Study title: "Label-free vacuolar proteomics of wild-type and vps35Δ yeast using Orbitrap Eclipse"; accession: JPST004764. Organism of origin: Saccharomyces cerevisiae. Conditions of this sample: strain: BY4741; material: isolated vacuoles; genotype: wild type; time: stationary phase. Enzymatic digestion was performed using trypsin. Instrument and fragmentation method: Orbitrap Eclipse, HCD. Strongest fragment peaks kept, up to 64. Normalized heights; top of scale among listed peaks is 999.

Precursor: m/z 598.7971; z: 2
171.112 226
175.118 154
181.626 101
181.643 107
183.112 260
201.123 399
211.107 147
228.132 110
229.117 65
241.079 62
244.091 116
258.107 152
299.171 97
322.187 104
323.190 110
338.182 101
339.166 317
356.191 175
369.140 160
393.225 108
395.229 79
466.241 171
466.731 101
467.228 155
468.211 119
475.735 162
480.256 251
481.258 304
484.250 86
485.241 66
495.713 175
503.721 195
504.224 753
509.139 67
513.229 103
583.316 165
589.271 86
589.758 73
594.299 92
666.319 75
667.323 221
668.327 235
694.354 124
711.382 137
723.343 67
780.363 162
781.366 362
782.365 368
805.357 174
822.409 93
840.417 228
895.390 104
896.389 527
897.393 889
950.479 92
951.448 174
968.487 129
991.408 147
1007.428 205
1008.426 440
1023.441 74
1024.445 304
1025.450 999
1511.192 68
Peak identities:
a2+ 201.12
b2-H2O+ 211.11
b2+ 229.12
y3-H2O+ 338.18
b3-H2O+ 339.17
y3+ 356.19
y4-H2O+ 466.24
y4-NH3+ 467.23
b4-H2O+ 468.21
y8-H2O++ 475.74
y4+ 484.25
y5+ 583.32
y6-NH3+ 694.35
y6+ 711.38
y7-H2O+ 822.41
y7+ 840.42
y8-NH3+ 951.45
Putative peptide: EVQEQVQHTV
Chance of being right: 0.99
Next best: n/a
Calculated monoisotopic mass: 1195.5833 Da
Error: -3.1 ppm
Cleavages seen: 6 of 9
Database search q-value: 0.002
From protein: Vacuolar transporter chaperone complex subunit 4 (VTC4, P47075)
Location: 76-85
Order not shown by the fragments: E1-V2, H8-V10